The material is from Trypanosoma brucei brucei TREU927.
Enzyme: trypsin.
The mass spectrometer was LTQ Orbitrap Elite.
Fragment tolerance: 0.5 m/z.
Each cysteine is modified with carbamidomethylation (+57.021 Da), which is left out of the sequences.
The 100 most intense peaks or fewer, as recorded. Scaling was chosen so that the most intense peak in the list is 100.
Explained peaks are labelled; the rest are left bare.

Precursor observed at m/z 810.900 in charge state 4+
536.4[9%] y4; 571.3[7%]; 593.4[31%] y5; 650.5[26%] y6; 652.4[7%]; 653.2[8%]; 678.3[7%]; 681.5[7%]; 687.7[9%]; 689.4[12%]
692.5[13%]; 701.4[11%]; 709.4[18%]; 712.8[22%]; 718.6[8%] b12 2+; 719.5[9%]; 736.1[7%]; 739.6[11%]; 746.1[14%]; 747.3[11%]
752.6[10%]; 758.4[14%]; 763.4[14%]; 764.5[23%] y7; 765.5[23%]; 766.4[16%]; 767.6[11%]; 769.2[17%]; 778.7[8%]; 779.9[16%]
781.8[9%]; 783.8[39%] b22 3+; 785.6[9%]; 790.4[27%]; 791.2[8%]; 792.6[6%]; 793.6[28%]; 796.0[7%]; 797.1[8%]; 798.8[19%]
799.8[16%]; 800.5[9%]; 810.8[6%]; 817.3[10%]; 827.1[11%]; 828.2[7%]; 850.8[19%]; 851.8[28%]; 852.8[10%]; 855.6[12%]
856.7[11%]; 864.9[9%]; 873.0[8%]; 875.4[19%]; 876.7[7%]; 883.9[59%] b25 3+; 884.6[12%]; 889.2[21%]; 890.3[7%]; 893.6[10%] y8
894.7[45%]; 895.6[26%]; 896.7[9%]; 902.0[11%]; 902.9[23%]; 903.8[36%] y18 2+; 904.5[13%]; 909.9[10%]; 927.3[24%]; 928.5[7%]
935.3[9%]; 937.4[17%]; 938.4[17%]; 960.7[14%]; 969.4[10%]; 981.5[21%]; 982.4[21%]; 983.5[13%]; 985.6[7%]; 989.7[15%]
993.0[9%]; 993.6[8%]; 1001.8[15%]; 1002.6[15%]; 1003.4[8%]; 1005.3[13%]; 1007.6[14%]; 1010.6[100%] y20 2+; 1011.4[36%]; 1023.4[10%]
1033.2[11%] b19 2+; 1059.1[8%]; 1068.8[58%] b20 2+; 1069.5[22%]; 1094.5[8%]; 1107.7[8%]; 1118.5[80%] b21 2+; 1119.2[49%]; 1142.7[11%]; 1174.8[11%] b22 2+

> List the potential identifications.
RLVSYDVLDCTLGSGYHAGAVLENGGPYTR
Assignment confidence: fairly confident

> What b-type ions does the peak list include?
b12, b19, b20, b21, b22 and b25.

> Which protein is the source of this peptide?
S-adenosyl-methyltransferase mraW-like protein, putative (Tb08.28F14.650, Q57W60), residues 124 to 153.

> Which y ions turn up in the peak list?
y4, y5, y6, y7, y8, y18 and y20.

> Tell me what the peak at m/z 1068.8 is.
That peak, m/z 1068.8, is b20 2+: the first 20 residues (RLVSYDVLDCTLGSGYHAGA), charge 2+.